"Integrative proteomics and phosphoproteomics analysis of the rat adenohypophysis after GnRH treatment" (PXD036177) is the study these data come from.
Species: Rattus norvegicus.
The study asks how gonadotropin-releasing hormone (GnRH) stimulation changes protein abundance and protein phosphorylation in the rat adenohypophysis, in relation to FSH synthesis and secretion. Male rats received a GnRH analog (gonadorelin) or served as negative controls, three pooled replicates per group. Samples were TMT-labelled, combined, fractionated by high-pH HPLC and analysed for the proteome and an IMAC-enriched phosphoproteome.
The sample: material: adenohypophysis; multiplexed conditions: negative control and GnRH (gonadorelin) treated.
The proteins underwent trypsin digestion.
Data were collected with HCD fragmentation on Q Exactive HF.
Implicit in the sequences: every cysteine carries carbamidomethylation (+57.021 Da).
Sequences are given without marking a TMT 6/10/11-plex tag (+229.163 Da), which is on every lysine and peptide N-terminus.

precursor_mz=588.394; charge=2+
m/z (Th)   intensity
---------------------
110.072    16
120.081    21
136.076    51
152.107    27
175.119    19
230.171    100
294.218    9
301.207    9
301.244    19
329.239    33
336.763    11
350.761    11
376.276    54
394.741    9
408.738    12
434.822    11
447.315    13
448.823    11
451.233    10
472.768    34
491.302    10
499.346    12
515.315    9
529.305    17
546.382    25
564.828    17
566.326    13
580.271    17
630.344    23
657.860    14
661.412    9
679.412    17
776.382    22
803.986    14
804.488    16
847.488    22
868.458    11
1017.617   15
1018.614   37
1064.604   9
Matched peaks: y1+ +K 376.276, whole tag 230.171
Proposed sequence: SIVSALK (low) or SLVSALK (very low)